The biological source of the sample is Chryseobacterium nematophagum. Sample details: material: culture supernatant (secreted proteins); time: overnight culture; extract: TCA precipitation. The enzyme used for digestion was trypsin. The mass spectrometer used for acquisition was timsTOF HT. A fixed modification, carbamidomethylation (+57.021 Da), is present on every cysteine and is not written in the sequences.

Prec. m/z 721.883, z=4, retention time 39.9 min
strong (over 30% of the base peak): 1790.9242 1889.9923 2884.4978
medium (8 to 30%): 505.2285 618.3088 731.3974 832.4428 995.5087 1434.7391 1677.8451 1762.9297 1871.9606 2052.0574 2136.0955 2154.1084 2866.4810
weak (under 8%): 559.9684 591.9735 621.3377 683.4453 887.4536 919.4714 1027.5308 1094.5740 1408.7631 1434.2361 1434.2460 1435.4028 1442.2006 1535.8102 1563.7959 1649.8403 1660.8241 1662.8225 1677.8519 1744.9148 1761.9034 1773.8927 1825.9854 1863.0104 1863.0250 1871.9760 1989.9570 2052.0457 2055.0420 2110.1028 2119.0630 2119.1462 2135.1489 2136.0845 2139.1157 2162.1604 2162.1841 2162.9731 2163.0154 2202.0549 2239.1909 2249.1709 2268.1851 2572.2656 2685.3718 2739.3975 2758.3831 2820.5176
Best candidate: KAIELKPDM[Oxidation]ANAHQNLVYTIIGDDAK
Conf.: near certain, 99%
PTMs: oxidation on M9
Molecular formula: C126H206N34O41S
Theoretical neutral mass: 2883.4800 Da
Backbone bonds with an ion: 13 of 25
Observed mass: 2883.503 Da
Residues the ladder does not order: E4-K6, P7-D8, M9-Q14, G22-K26
What each peak is:
y5 505.23
y6 618.31
b6 683.45
y7 731.40
y8 832.44
b16-NH3++ 887.45
y25+++ 919.47
y9 995.51
y10 1094.57
a14 1535.81
b14 1563.80
a15 1649.84
b15-NH3 1660.82
b15 1677.85
a16 1762.93
b16-NH3 1773.89
b16 1790.92
b17-CH4SO 1825.99
b17-H2O 1871.98
b17 1889.99
y18 1989.96
b19-H2O 2136.10
b19 2154.11
y20 2202.05
b20-H2O 2249.17
y23 2572.27
y24 2685.37
y25-NH3 2739.40
prec 2884.50